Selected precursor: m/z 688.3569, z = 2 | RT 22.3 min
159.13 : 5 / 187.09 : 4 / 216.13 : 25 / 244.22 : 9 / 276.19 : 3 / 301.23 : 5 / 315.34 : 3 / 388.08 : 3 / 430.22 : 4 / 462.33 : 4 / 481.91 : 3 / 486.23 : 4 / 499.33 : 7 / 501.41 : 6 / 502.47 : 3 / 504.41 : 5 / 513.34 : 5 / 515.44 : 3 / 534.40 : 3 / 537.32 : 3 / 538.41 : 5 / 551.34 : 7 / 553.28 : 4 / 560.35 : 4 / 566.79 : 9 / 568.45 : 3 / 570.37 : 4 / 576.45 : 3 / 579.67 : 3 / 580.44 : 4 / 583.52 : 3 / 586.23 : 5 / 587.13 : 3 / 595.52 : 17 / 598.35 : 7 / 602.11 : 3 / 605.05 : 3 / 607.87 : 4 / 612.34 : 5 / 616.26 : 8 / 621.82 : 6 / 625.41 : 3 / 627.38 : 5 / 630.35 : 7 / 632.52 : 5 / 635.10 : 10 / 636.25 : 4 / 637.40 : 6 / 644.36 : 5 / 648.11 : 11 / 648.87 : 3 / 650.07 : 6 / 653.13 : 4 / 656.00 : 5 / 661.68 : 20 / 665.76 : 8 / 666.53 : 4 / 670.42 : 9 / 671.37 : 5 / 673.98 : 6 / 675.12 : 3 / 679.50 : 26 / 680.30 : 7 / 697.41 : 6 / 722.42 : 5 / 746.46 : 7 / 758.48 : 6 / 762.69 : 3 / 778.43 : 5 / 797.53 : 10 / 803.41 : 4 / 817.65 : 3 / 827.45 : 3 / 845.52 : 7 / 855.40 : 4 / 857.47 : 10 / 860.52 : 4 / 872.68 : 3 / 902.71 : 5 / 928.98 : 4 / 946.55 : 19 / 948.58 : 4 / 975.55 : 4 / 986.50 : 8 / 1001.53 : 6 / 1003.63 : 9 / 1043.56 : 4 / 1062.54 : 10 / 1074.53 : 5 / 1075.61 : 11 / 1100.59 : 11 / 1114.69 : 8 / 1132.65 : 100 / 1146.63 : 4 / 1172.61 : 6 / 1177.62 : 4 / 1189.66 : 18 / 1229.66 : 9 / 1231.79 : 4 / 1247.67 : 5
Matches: {"[Carbamidomethyl]-SVGETVNKEVEK": 0.60, "SVGE[Carbamidomethyl]TVNKEVEK": 0.20}
The site of the modification is ambiguous.
Observed mass: 1374.699 Da
Peaks accounted for (first sequence):
- 216.13: a2
- 244.22: b2
- 276.19: y2
- 301.23: b3
- 430.22: b4
- 504.41: y4
- 513.34: b5-H2O
- 566.79: y10^2
- 612.34: b6-H2O
- 630.35: b6
- 632.52: y5
- 679.50: p-H2O^2
- 746.46: y6
- 845.52: y7
- 855.40: b8-NH3
- 946.55: y8
- 1001.53: b9
- 1075.61: y9
- 1100.59: b10
- 1114.69: y10-H2O
- 1132.65: y10
- 1229.66: b11
- 1231.79: y11

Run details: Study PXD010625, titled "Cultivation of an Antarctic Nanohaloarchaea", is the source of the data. Sample conditions: run type: fraction series; organism: Candidatus Nanohaloarchaeum antarcticus with Halorubrum lacusprofundi (enrichment co-culture); material: cells (whole cell protein extract); extract: SDS-PAGE gel slice, in-gel trypsin digest; fraction: gel slice 52-95 kDa. The protein sample was treated with trypsin for digestion. Data acquired on Orbitrap Fusion Lumos. Expect fragment mass errors of up to 0.5 m/z.